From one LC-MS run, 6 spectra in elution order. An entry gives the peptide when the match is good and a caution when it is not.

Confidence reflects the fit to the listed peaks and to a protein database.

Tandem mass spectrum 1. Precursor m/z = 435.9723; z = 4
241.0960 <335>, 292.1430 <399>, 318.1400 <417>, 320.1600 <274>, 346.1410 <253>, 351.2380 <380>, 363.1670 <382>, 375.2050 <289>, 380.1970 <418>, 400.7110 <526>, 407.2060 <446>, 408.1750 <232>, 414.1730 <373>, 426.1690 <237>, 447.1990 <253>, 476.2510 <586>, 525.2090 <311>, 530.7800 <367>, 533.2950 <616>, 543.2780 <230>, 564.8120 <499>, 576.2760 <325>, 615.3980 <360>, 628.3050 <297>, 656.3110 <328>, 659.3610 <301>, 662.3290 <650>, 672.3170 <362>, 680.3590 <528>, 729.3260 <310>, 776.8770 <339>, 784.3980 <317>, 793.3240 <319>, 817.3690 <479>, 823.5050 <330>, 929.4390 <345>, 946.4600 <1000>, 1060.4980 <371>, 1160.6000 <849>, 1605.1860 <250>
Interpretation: TAFNFTLEHFEKEK 90%
Observed mass: 1739.860 Da
Identified fragments: 533.30 y(4)+, 680.36 y(5)+, 946.46 y(7)+, 1160.60 y(9)+, 320.16 b(3)+, 929.44 y(7)-NH3+, 363.17 int. NFT, 476.25 int. NFTL

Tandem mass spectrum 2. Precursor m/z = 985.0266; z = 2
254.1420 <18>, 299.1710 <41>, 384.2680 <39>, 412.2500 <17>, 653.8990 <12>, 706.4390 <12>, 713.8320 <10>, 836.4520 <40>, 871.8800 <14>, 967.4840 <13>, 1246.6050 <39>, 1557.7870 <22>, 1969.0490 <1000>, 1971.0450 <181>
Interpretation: LANIPLTPEDKEMQLTR 60%; else other 40%
Observed mass: 1968.039 Da
Identified fragments: 1246.61 y(10)+, 1557.79 y(13)+, 299.17 b(3)+, 412.25 b(4)+, 1969.05 p+

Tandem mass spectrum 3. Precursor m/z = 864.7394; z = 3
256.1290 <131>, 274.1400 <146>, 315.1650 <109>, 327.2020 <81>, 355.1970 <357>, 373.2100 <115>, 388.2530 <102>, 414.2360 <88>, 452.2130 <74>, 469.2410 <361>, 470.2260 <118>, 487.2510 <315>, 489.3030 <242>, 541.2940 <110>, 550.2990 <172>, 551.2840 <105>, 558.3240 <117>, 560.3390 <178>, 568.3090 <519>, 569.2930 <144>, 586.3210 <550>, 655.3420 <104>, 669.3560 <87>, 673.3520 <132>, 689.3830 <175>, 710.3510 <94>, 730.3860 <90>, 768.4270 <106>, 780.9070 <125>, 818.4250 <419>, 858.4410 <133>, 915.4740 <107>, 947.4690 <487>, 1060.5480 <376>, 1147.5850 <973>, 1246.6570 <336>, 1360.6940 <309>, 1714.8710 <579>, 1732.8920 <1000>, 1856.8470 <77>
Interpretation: QQPDQIYNGANDDASGVTAVAQMAK 60%; else other 40%
Observed mass: 2591.196 Da
Identified fragments: 710.35 b(6)+

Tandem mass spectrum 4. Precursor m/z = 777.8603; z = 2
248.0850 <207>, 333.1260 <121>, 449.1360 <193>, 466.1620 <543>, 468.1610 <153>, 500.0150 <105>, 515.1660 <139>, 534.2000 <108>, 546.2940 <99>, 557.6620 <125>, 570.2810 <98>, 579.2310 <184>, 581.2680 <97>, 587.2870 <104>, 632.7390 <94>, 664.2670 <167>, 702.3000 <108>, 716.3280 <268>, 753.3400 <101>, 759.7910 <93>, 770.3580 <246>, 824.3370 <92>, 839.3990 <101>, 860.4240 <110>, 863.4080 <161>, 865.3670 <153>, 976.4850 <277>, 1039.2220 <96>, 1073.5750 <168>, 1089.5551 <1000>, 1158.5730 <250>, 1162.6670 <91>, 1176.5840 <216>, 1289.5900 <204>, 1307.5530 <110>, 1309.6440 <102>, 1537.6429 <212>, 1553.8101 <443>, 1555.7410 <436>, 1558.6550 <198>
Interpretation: TKNNEEFLISMND 99%
Observed mass: 1553.706 Da
Identified fragments: 248.09 y(2)+, 466.16 y(4)+, 839.40 y(7)+, 587.29 b(5)+, 716.33 b(6)+, 976.49 b(8)+, 1089.56 b(9)+, 1176.58 b(10)+, 449.14 y(4)-NH3+, 1307.55 y(11)-H2O+, 1158.57 b(10)-H2O+, 333.13 int. SMN

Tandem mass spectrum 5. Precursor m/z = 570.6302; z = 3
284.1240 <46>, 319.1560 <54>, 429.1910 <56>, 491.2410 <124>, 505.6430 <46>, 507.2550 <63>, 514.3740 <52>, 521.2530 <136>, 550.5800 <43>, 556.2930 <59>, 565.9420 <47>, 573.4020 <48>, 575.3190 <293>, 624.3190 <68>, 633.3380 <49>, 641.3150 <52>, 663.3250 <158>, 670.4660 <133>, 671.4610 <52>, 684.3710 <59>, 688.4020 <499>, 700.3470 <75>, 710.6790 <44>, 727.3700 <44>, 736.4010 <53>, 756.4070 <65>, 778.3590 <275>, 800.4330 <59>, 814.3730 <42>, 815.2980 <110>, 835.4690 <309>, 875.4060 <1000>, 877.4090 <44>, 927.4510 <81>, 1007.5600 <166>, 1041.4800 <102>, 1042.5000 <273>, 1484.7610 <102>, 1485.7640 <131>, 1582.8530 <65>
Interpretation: KEFVALFPDATATGDK 90%
Observed mass: 1708.869 Da
Identified fragments: 319.16 y(3)+, 491.24 y(5)+, 663.33 y(7)+, 778.36 y(8)+, 875.41 y(9)+, 575.32 b(5)+, 688.40 b(6)+, 835.47 b(7)+, 284.12 int. PDA

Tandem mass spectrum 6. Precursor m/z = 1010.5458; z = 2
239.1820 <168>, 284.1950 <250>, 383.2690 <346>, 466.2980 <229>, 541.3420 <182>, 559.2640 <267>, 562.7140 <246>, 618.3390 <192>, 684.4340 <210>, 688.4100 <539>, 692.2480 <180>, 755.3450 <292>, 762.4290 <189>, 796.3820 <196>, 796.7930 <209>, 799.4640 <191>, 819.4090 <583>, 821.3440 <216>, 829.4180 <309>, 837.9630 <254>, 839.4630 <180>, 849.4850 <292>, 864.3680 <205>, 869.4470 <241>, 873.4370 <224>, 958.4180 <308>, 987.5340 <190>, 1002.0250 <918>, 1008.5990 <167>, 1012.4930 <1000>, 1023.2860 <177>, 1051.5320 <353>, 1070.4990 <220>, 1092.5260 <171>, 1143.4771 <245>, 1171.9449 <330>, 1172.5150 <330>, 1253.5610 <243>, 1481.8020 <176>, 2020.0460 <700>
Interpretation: VAIVTGGNSGIGYAAAAELASK 60%; else other 40%
Observed mass: 2019.077 Da
Identified fragments: 618.34 y(6)+, 1051.53 y(11)+, 819.41 y(18)++, 284.20 b(3)+, 383.27 b(4)+, 541.34 b(6)+, 466.30 b(5)-H2O+, 1002.03 p-NH3++

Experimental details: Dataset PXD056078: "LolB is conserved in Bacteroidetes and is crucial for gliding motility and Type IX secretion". Species sampled: Flavobacterium johnsoniae. The digestion used trypsin. Mass spectrometer used: timsTOF Pro.